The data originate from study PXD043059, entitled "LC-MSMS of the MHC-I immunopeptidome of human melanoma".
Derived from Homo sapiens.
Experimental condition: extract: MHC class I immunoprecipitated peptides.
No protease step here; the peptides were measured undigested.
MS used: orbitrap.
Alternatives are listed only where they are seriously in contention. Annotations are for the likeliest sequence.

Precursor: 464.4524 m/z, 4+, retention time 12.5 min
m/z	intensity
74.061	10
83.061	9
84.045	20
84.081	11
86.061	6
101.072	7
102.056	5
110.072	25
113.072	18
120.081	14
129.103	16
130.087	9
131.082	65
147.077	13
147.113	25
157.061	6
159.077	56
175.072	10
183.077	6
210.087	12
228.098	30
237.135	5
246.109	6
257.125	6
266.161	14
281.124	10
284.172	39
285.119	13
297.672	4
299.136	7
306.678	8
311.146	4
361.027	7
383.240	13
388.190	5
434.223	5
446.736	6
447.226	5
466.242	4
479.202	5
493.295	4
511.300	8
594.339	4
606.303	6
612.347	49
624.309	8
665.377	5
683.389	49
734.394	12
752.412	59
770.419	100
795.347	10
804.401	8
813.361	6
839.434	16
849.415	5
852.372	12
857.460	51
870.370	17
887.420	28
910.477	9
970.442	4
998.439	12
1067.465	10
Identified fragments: 84.05 immonium E-H2O, 101.07 immonium Q, 102.06 immonium E, 110.07 immonium H, 120.08 immonium F, 147.08 a(2), 157.06 b(2)-H2O, 175.07 b(2), 285.12 y(2), 388.19 b(4), 479.20 y(4), 795.35 b(9)-H2O, 813.36 b(9), 852.37 b(10)-H2O, 870.37 b(10), 970.44 a(11), 998.44 b(11), 1067.47 b(12)-H2O
Candidate: SSGRHGSGSGQSSGFGHHE (0.90)
PTMs: none
Intensity explained: 19%
Cleavages seen: 7 of 18
From protein: Hornerin (HRNR, Q86YZ3)
Organism: Homo sapiens
Stretches of unproven order: G3-R4, H5-S9, S12-F15, G16-H17, H18-E19